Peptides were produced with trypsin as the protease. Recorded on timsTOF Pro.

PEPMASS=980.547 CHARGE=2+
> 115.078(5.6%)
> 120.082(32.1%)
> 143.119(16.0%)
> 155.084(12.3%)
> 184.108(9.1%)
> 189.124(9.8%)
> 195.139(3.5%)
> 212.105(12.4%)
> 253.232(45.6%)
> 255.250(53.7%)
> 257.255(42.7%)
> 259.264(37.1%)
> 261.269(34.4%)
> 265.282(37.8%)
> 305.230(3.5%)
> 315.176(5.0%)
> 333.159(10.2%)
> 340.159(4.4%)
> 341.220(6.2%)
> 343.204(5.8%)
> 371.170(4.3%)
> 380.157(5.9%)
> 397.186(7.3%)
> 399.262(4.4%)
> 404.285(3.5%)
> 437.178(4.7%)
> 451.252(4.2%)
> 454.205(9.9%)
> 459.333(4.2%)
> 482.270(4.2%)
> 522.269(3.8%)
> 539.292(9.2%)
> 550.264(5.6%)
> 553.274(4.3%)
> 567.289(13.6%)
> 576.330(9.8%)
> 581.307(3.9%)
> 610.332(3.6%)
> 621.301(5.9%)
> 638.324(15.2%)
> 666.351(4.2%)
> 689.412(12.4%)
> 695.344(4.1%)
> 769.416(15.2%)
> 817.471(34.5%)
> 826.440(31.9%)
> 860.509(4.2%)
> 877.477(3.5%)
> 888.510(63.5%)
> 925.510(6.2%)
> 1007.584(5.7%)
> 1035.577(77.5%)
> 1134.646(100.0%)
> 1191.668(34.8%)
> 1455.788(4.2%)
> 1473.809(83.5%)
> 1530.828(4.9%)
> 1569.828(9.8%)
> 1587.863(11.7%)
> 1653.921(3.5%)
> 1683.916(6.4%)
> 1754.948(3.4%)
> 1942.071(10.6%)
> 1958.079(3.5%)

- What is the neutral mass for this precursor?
  (m/z − 1.00728) × 2 = 1959.079 Da.

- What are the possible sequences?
  (+304.21)-VGDLQAFVGPNAGGIAGL
Certainty: 99%
Alternatives: none close

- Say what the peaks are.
  imm(F) 120.082
int. PN-CO 184.108
y2 189.124
int. PN 212.105
int. GPNA 340.159
b1 404.285
b3 576.330
b4 689.412
y9 769.416
b5 817.471
y10 826.440
a6 860.509
b6 888.510
y11 925.510
a7 1007.584
b7 1035.577
b8 1134.646
b9 1191.668
b12-H2O 1455.788
b12 1473.809
b13 1530.828
b14-H2O 1569.828
b14 1587.863
b15-NH3 1683.916
b16-NH3 1754.948